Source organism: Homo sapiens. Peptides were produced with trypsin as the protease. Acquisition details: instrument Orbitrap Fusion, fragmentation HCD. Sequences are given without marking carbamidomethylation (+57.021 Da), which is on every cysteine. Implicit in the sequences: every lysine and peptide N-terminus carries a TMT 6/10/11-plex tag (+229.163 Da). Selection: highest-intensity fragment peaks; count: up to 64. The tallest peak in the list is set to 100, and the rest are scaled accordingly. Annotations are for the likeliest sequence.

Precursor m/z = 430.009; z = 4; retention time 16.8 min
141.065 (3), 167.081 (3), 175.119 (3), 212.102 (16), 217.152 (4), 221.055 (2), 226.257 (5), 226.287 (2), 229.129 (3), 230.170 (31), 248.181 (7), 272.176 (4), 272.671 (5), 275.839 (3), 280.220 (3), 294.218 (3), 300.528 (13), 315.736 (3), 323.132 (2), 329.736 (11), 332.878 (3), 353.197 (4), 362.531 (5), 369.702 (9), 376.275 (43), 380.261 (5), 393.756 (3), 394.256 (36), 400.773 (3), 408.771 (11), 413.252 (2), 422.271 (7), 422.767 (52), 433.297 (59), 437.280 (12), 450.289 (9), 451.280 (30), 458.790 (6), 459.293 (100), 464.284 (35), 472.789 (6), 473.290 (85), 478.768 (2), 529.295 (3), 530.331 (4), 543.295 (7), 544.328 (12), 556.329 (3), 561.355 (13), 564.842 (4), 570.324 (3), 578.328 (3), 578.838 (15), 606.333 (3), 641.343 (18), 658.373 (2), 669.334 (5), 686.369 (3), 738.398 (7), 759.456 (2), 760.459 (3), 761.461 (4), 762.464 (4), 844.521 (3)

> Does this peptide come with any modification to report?
None.

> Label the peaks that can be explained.
376.28: y1 +K; 433.30: y2 +G; 217.15: y2++; 561.36: y3 +Q; 294.22: b1++ +K; 329.74: b2++ +A; 394.26: b3++ +E; 844.52: b4 +G; 422.77: b4++; 473.29: b5++ +T; 578.84: b7++ +PN; 544.33: y3-NH3; 272.67: y3-NH3++; 658.37: y4-NH3; 464.28: b5-H2O++; 570.32: b7-NH3++; 212.10: PN internal; 230.17: intact tag

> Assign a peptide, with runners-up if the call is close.
* KAEGTPNQGK, near certain

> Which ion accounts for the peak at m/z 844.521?
The peak at m/z 844.521 belongs to b4, i.e. the first 4 residues (KAEG), charge 1+.

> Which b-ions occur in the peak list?
b1, b2, b3, b4, b5 and b7.

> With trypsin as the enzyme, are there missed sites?
Total missed: 1 (after K1).